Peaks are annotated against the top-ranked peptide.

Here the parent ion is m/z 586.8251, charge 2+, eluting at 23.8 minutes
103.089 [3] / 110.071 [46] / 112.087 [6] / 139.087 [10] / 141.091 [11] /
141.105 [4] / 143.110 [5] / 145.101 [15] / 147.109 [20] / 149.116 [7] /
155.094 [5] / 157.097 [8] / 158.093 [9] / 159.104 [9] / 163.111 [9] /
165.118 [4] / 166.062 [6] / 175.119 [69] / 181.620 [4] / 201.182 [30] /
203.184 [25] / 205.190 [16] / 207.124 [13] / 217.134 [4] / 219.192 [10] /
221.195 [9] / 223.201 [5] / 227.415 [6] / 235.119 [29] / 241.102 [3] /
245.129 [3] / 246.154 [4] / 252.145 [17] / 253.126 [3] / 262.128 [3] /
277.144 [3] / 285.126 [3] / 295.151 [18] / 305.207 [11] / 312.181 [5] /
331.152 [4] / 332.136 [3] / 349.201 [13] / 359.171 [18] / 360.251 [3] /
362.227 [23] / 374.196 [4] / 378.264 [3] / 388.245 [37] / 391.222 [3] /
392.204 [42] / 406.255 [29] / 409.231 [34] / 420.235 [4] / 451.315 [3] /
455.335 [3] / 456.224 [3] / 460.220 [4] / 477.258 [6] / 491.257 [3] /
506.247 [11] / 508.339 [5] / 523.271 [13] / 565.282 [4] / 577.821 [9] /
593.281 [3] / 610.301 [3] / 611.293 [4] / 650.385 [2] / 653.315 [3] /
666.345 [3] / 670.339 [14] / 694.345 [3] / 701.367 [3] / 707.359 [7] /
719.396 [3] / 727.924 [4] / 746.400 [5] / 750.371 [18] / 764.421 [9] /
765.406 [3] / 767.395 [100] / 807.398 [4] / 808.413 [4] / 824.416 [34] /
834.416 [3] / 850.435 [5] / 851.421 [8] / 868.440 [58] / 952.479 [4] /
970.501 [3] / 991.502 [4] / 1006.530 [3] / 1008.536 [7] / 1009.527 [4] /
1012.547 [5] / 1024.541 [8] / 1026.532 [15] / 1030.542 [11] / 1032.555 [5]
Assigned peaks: 767.395 y6 | 175.119 y1 | 110.071 Imm-H | 392.204 y3-NH3 | 409.231 y3 | 406.255 b1 | 359.171 int. PFN | 750.371 y6-NH3 | 295.151 y2-NH3 | 670.339 y5 | 523.271 y4 | 506.247 y4-NH3 | 158.093 y1-NH3 | 577.821 p-H2O^2+ | 764.421 b4 | 112.087 Imm-R-NH3 | 746.400 b4-H2O | 312.181 y2 | 378.264 a1 | 391.222 y3-H2O | 593.281 int. PFNPH | 456.224 int. PFNP | 653.315 y5-NH3 | 491.257 b6-NH3^2+ | 650.385 b3
Assignment: [+304.2054]-TPFNPHR 0.99
Modified residues: an iTRAQ 8-plex tag on the N-terminus
Theoretical neutral mass: 1171.6405 Da
Share of listed intensity explained: 42%
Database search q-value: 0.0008
Measured neutral mass: 1171.636 Da
Order not shown by the fragments: none

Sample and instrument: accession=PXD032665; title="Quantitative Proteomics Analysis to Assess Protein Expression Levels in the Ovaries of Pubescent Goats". The origin of the sample is Capra hircus. Recorded for this sample: strain: Anhui white goat; material: ovary; itraq mix: prepubertal and pubertal ovaries. Cleavage enzyme: trypsin. MS instrument: Q Exactive HF.